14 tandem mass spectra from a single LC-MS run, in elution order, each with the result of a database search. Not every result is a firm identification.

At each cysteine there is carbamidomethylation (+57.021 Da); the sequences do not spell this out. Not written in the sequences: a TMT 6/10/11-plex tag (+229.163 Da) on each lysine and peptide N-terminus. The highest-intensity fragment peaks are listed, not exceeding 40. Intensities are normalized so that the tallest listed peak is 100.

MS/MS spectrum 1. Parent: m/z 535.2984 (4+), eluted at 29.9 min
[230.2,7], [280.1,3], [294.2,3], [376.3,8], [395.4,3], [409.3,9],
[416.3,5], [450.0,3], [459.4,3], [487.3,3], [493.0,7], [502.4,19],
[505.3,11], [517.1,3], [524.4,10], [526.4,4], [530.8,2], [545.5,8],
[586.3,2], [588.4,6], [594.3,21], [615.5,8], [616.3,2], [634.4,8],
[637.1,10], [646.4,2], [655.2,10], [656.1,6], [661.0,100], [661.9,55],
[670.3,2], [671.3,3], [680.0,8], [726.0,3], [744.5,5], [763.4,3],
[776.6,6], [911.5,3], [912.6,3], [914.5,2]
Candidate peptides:
- KTEWSREEEEK 99%
Intensity explained: 47%
Protein match: Cell division cycle 5-like protein (CDC5L, Q99459)
Position in protein: 60-70
What each peak is:
m/z 376.3: y1
m/z 409.3: b3++
m/z 487.3: y2-H2O
m/z 502.4: b4++ or b8+++
m/z 505.3: y2
m/z 545.5: b9+++
m/z 634.4: y3
m/z 661.0: y8++
m/z 726.0: y9++
m/z 763.4: y4
m/z 776.6: y10++

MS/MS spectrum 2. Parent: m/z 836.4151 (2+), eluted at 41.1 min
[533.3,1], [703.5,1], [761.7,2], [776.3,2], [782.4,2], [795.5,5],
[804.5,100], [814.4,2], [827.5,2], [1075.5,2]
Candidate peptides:
- TGTLTENEM(+15.99)QFR 60%
What each peak is:
m/z 703.5: b5
m/z 804.5: a6
m/z 814.4: b6-H2O
m/z 827.5: precursor-H2O++
m/z 1075.5: b8

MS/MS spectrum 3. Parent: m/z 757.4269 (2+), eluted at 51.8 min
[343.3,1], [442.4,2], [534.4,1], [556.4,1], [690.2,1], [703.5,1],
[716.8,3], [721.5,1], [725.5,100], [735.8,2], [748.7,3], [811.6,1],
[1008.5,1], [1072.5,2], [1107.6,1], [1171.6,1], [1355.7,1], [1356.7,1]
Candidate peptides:
- LVNM(+15.99)GGYTGK 90%
Intensity explained: 6%
What each peak is:
m/z 343.3: b1
m/z 442.4: b2
m/z 534.4: y3
m/z 556.4: b3
m/z 748.7: precursor-H2O++

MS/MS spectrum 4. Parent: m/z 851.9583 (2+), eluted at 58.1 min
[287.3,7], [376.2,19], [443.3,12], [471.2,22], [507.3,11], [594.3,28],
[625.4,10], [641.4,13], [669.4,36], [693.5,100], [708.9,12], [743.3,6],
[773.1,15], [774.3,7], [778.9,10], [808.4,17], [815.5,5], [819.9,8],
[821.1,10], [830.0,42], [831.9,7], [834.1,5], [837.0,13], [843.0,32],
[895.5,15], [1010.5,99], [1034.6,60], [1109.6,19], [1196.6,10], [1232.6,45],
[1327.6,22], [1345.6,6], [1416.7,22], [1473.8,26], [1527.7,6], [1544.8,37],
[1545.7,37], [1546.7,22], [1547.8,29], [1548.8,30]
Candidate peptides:
- GPSPTPEDVSMK 99%
Intensity explained: 65%
Protein match: G2/mitotic-specific cyclin-B2 (CCNB2, O95067)
Position in protein: 90-101
What each peak is:
m/z 287.3: b1
m/z 376.2: y1
m/z 443.3: a3
m/z 471.2: b3
m/z 507.3: y2
m/z 594.3: y3
m/z 641.4: a5
m/z 669.4: b5
m/z 693.5: y4
m/z 708.9: y11++
m/z 808.4: y5
m/z 843.0: precursor-H2O++
m/z 895.5: b7
m/z 1010.5: b8
m/z 1034.6: y7
m/z 1109.6: b9
m/z 1196.6: b10
m/z 1232.6: y9
m/z 1327.6: b11
m/z 1416.7: y11

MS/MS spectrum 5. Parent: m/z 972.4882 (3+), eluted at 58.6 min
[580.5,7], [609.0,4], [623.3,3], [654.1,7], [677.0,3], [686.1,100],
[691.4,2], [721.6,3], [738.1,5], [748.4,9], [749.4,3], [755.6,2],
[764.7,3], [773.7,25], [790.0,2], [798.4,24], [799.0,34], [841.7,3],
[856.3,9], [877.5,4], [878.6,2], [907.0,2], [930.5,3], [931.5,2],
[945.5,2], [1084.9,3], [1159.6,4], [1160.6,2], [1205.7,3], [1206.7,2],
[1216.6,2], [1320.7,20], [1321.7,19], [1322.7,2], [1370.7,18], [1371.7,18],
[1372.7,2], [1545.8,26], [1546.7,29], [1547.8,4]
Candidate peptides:
- ALASGTEASSTDPGAPGGPGGAEGPM(+15.99)AK 90%
Intensity explained: 82%
Protein match: Ubiquitin-conjugating enzyme E2 S (UBE2S, Q16763)
Position in protein: 170-197
What each peak is:
m/z 580.5: y10++
m/z 609.0: y11++
m/z 686.1: y13++
m/z 691.4: y4
m/z 721.6: y14++
m/z 738.1: b14++
m/z 748.4: y5
m/z 749.4: y5 13C
m/z 773.7: b15++
m/z 798.4: y16++
m/z 856.3: y17++
m/z 877.5: y6
m/z 878.6: y6 13C
m/z 1159.6: y10
m/z 1160.6: y10 13C
m/z 1205.7: b11
m/z 1206.7: b11 13C
m/z 1216.6: y11
m/z 1320.7: b12
m/z 1321.7: b12 13C
m/z 1370.7: y13
m/z 1371.7: y13 13C
m/z 1545.8: b15
m/z 1546.7: b15 13C

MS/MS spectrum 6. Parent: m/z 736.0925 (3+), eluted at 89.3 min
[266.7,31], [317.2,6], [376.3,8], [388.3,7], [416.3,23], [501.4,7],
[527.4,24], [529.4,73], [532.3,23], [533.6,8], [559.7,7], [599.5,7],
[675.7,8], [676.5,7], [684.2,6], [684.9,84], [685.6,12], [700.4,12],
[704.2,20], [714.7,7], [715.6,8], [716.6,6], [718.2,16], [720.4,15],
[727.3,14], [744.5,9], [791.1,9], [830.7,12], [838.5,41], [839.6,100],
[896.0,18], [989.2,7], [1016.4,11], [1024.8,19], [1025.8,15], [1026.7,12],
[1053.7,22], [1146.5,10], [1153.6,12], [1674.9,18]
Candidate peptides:
- SVLPPDGNGSPVLPDKR 99%
Intensity explained: 73%
Protein match: ADP-ribosylation factor-like protein 6-interacting protein 6 (ARL6IP6, Q8N6S5)
Position in protein: 71-87
What each peak is:
m/z 266.7: y2++
m/z 317.2: b1
m/z 388.3: a2
m/z 416.3: b2
m/z 501.4: a3
m/z 527.4: y7++
m/z 529.4: b3
m/z 532.3: y2
m/z 533.6: b9++
m/z 599.5: y9++
m/z 675.7: b12++
m/z 684.9: y11++
m/z 744.5: y4
m/z 791.1: y13++
m/z 830.7: y14-H2O++
m/z 838.5: b6
m/z 839.6: y14++
m/z 896.0: y15++
m/z 1016.4: b16++
m/z 1053.7: y7
m/z 1153.6: b10
m/z 1674.9: b15

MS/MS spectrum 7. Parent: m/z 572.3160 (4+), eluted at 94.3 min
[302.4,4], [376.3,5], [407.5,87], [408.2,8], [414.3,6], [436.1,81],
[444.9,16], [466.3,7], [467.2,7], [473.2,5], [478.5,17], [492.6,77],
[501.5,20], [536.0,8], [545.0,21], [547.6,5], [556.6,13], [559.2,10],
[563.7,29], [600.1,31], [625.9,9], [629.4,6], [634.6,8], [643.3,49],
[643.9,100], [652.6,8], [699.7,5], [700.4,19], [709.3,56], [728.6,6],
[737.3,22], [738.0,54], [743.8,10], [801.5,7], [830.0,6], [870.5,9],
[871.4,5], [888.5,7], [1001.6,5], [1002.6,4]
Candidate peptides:
- LASQGDSISSQLGPIHPPPR 99%
Intensity explained: 65%
Protein match: Far upstream element-binding protein 2 (KHSRP, Q92945)
Position in protein: 123-142
What each peak is:
m/z 302.4: y5++
m/z 407.5: y7++
m/z 414.3: b2
m/z 436.1: y8++
m/z 444.9: b7++
m/z 466.3: y4
m/z 473.2: a3
m/z 492.6: y9++
m/z 501.5: b3 or b8++
m/z 545.0: b9++
m/z 556.6: y10++
m/z 600.1: y11++
m/z 629.4: b4
m/z 643.3: y12++
m/z 652.6: b11++
m/z 709.3: b12++
m/z 728.6: b13-H2O++
m/z 737.3: b13++
m/z 743.8: y14++
m/z 801.5: b6
m/z 870.5: y8
m/z 888.5: b7
m/z 1001.6: b8

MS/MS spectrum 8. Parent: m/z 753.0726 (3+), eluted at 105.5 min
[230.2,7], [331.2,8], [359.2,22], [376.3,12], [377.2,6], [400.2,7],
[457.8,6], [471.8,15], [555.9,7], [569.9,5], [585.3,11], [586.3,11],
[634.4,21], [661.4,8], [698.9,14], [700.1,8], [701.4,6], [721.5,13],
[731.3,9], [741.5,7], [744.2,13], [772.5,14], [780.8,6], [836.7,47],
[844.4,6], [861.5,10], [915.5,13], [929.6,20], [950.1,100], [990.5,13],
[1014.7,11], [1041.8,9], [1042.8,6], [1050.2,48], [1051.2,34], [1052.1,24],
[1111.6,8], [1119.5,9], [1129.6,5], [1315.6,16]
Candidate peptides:
- EPEKPVEEFQWPQR 99%
Intensity explained: 58%
Protein match: Transcription factor HIVEP2 (HIVEP2, P31629)
Position in protein: 910-923
What each peak is:
m/z 331.2: a1
m/z 359.2: b1
m/z 400.2: y3
m/z 471.8: b4++
m/z 569.9: b6++
m/z 585.3: b3
m/z 586.3: y4
m/z 634.4: b7++
m/z 698.9: b8++
m/z 772.5: b9++
m/z 836.7: b10++
m/z 844.4: y6-NH3
m/z 861.5: y6
m/z 929.6: b11++
m/z 950.1: y13++
m/z 990.5: y7
m/z 1041.8: b13++
m/z 1119.5: y8
m/z 1315.6: y10

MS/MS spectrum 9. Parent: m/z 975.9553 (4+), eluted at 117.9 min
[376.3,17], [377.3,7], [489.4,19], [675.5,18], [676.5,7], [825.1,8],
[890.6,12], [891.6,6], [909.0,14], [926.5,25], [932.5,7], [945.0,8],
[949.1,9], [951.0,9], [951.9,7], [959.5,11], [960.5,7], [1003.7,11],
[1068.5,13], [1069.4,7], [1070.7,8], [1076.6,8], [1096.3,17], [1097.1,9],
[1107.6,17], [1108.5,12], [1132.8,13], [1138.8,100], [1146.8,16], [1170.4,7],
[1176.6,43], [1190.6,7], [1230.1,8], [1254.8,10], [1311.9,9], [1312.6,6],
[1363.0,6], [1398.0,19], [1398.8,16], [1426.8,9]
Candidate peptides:
- DAGPPGDTQPDCHAPTASWTSQDTAGCSQWLK 90%
Intensity explained: 38%
Protein match: TATA box-binding protein-associated factor RNA polymerase I subunit C (TAF1C, Q15572)
Position in protein: 610-641
What each peak is:
m/z 376.3: y1
m/z 489.4: y2
m/z 675.5: y3
m/z 676.5: y3 13C
m/z 825.1: b14++
m/z 890.6: y5
m/z 891.6: y5 13C
m/z 949.1: y14++
m/z 959.5: b17++
m/z 1068.5: b9
m/z 1069.4: b9 13C
m/z 1096.3: b19++
m/z 1107.6: y7
m/z 1108.5: y7 13C
m/z 1146.8: b20++
m/z 1311.9: b23++
m/z 1398.0: b25++

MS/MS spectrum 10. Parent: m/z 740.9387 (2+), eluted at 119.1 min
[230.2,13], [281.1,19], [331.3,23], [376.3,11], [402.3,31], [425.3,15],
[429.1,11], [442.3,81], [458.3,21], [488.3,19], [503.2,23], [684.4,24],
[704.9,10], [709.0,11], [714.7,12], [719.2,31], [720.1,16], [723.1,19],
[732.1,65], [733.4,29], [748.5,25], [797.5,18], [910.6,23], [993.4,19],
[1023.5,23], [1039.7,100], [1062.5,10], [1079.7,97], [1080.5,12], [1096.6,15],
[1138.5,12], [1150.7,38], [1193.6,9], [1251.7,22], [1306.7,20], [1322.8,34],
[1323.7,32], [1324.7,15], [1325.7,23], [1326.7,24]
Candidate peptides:
- TAPANLLEGPLR 99%
Intensity explained: 53%
Protein match: Scm-like with four MBT domains protein 2 (SFMBT2, Q5VUG0)
Position in protein: 167-178
What each peak is:
m/z 331.3: b1
m/z 402.3: b2
m/z 425.3: y4-NH3
m/z 442.3: y4
m/z 684.4: b5 or y6
m/z 732.1: precursor-H2O++
m/z 797.5: b6 or y7
m/z 910.6: b7
m/z 1039.7: b8
m/z 1079.7: y10
m/z 1080.5: y10 13C
m/z 1096.6: b9
m/z 1150.7: y11
m/z 1306.7: b11

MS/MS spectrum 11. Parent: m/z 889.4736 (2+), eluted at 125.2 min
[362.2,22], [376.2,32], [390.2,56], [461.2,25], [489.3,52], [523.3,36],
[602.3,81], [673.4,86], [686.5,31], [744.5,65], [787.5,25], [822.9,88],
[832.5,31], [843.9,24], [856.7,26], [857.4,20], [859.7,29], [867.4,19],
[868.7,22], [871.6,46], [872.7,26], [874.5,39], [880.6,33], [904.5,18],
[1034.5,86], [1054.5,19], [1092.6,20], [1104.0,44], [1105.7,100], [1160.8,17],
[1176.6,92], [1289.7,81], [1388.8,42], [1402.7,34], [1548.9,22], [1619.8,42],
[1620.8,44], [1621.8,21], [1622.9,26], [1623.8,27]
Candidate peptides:
- CVLAACSTYFK 99%
Intensity explained: 65%
Protein match: Zinc finger and BTB domain-containing protein 14 (ZBTB14, O43829)
Position in protein: 52-62
What each peak is:
m/z 362.2: a1
m/z 376.2: y1
m/z 390.2: b1
m/z 461.2: a2
m/z 489.3: b2
m/z 523.3: y2
m/z 602.3: b3
m/z 673.4: b4
m/z 686.5: y3
m/z 744.5: b5
m/z 787.5: y4
m/z 857.4: y5-NH3
m/z 874.5: y5
m/z 880.6: precursor-H2O++
m/z 904.5: b6
m/z 1034.5: y6
m/z 1092.6: b8
m/z 1105.7: y7
m/z 1176.6: y8
m/z 1289.7: y9
m/z 1388.8: y10
m/z 1402.7: b10

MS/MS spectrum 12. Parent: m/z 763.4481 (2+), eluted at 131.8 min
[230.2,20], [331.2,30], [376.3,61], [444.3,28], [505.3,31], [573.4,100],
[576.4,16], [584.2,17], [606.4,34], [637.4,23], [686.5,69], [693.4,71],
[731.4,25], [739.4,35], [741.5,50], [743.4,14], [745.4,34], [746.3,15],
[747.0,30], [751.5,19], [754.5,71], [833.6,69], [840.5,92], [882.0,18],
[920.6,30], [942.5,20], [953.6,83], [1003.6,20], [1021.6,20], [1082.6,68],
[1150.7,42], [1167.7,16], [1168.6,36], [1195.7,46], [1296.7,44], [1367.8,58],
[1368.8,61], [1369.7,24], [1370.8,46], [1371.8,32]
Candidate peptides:
- TIELFSTEK 99%
Intensity explained: 60%
Protein match: Ankyrin repeat domain-containing protein 11 (ANKRD11, Q6UB99)
Position in protein: 1419-1427
What each peak is:
m/z 331.2: b1
m/z 376.3: y1
m/z 444.3: b2
m/z 505.3: y2
m/z 573.4: b3
m/z 606.4: y3
m/z 686.5: b4
m/z 693.4: y4
m/z 754.5: precursor-H2O++
m/z 833.6: b5
m/z 840.5: y5
m/z 920.6: b6
m/z 953.6: y6
m/z 1003.6: b7-H2O
m/z 1021.6: b7
m/z 1082.6: y7
m/z 1150.7: b8
m/z 1195.7: y8

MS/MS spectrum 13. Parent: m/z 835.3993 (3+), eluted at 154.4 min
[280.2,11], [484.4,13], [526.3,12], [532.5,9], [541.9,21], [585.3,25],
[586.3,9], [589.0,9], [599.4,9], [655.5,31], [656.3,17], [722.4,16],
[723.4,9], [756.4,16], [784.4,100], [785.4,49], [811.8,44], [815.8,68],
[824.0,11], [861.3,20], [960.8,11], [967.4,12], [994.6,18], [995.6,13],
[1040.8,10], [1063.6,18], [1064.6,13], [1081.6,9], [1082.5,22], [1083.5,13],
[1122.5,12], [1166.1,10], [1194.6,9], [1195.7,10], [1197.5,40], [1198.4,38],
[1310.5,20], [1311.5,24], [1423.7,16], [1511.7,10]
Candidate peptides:
- GPAAEEPLSLLDDMNHCYSR 99%
Intensity explained: 71%
Protein match: DNA-binding protein inhibitor ID-3 (ID3, Q02535)
Position in protein: 31-50
What each peak is:
m/z 484.4: y7++
m/z 526.3: b4
m/z 541.9: y8++ or y13+++
m/z 585.3: y4
m/z 586.3: y4 13C
m/z 589.0: b10-H2O++
m/z 599.4: y9++
m/z 655.5: b5 or y10++
m/z 722.4: y5
m/z 723.4: y5 13C
m/z 784.4: b6
m/z 785.4: b6 13C
m/z 861.3: y14++
m/z 960.8: b16++
m/z 967.4: y7
m/z 994.6: b8
m/z 995.6: b8 13C
m/z 1040.8: b17++
m/z 1063.6: b9-H2O
m/z 1064.6: b9-H2O 13C
m/z 1081.6: b9
m/z 1082.5: y8
m/z 1083.5: y8 13C
m/z 1194.6: b10
m/z 1197.5: y9
m/z 1198.4: y9 13C
m/z 1310.5: y10
m/z 1423.7: y11

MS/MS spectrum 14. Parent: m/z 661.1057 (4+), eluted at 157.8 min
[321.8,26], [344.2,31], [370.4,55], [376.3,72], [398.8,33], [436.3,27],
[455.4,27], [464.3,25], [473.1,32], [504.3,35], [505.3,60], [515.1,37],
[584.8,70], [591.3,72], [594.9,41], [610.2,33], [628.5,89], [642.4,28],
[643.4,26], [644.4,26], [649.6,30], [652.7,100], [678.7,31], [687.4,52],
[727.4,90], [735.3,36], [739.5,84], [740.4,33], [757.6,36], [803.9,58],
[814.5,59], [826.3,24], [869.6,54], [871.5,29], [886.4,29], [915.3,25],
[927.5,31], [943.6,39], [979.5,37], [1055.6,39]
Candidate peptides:
- VFGHSGGPCGGLLSLSFPHEK 99%
Intensity explained: 39%
Protein match: Rho guanine nucleotide exchange factor 39 (ARHGEF39, Q8N4T4)
Position in protein: 288-308
What each peak is:
m/z 321.8: y3++
m/z 376.3: y1
m/z 436.3: b7++
m/z 505.3: y2
m/z 591.3: y14+++
m/z 610.2: y15+++
m/z 642.4: y3
m/z 678.7: b12++
m/z 735.3: b13++
m/z 739.5: y4
m/z 740.4: y4 13C
m/z 757.6: y12++
m/z 814.5: b6
m/z 826.3: b15-H2O++
m/z 871.5: b7
m/z 886.4: y5 or y14++

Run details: Species of origin: Homo sapiens. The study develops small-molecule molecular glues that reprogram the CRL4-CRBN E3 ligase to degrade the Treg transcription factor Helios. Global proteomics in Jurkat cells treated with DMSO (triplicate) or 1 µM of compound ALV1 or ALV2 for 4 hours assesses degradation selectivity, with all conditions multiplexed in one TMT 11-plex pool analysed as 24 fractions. Experimental condition: run type: fraction series; strain: Jurkat; material: cells; health: T-cell acute lymphoblastic leukemia cell line; time: 4 hours; tmt channels: vehicle (DMSO) x3, ALV1 1 µM, ALV2 1 µM; fraction: 7. The protease used was trypsin. Setup: Orbitrap Fusion Lumos, CID. Fragment m/z values are accurate only to about 0.5.